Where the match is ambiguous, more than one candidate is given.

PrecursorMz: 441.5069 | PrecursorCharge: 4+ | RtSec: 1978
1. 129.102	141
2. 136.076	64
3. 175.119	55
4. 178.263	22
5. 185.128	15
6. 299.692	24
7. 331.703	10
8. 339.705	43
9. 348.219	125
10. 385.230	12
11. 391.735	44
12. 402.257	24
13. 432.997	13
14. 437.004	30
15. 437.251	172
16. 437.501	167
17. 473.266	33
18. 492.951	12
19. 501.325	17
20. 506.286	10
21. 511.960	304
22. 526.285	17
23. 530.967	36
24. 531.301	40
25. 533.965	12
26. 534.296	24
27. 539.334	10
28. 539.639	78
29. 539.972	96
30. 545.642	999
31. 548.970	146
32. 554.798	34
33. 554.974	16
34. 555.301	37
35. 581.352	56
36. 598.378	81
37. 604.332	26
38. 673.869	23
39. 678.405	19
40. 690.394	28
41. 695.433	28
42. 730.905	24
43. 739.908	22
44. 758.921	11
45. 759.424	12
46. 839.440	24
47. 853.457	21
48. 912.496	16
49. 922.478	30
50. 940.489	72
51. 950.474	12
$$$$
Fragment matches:
175.12 y1
402.26 y3
501.33 y4
598.38 y5
299.69 y5²⁺
695.43 y6
348.22 y6²⁺
391.74 y7²⁺
473.27 y8²⁺
554.80 y9²⁺
604.33 y10²⁺
492.95 y12³⁺
511.96 y13³⁺
545.64 y14³⁺
385.23 y3-NH3
581.35 y5-NH3
678.41 y6-NH3
339.71 y6-NH3²⁺
673.87 y11-NH3²⁺
758.92 y13-NH3²⁺
539.33 b5-NH3
526.29 b9-NH3²⁺
437.00 parent-H2O⁴⁺
437.25 parent-NH3⁴⁺
136.08 imm Y
437.50 parent-NH3⁴⁺ M+1
555.30 y9²⁺ M+1
759.42 y13-NH3²⁺ M+1
Top candidate: KTGIRVYYSPPVARR, 99%
Share of listed intensity explained: 73%; Bonds covered: 12 of 14; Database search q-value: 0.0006; From protein: Microtubule cross-linking factor 2 (MTCL2, O94964); Location: 1247-1261; Protein's organism: Homo sapiens; Stretches of unproven order: I4-R5, A13-R14

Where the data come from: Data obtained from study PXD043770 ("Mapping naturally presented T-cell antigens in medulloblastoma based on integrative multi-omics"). The biological material was derived from Homo sapiens. Sample conditions: material: brain tumor tissue; clinical group: medulloblastoma; extract: HLA class II immunoprecipitation (Tü39 and L243). Proteolytic digestion was not part of the sample preparation. The mass spectrometer used was Orbitrap Fusion Lumos, with HCD as the fragmentation method.